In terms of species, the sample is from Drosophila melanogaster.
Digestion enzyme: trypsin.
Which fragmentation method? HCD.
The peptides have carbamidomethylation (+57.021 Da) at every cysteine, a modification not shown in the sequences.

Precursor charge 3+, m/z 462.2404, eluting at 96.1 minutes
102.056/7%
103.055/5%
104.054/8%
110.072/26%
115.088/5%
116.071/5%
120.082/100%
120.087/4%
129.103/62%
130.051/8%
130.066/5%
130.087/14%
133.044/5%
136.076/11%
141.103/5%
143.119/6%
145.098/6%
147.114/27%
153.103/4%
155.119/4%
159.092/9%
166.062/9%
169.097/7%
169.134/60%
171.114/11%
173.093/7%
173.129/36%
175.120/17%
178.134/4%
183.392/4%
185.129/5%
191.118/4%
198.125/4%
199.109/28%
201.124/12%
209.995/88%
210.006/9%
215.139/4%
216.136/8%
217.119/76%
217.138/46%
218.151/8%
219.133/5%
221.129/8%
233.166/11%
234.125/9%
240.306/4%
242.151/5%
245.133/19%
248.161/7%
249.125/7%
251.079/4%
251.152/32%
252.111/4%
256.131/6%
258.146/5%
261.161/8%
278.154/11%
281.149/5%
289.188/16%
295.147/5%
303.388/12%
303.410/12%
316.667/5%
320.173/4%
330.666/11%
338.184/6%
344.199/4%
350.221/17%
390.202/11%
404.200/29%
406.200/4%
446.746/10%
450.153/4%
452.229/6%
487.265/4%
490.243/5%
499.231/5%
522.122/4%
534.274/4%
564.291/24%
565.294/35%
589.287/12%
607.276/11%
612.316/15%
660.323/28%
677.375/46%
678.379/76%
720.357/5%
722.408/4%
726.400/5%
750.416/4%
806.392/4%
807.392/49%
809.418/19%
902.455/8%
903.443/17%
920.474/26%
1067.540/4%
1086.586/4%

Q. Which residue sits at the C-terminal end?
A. T = threonine.

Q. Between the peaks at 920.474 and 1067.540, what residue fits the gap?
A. For a gap of 147.066, the match is phenylalanine (F), with residue mass 147.068.

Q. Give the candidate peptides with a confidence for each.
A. SLHNHAFIFTPT
Reliability: 0.99

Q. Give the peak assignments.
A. y(1)-H2O at 102.056; Imm-H at 110.072; Imm-F at 120.082; a(2) at 173.129; y(2)-H2O at 199.109; b(2) at 201.124; y(2) at 217.119; b(5)++ at 295.147; b(3)-H2O at 320.173; b(6)++ at 330.666; b(3) at 338.184; b(7)++ at 404.200; b(4) at 452.229; b(9)++ at 534.274; b(5) at 589.287; b(6) at 660.323; b(7) at 807.392; b(8)-NH3 at 903.443; b(8) at 920.474; b(9) at 1067.540

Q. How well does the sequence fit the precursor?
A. Compared with the calculated m/z (462.2385), the error amounts to +4.2 ppm.

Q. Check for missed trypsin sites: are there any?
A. None were missed.

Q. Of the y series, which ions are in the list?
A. y2.

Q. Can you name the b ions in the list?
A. b2, b3, b4, b5, b6, b7, b8 and b9.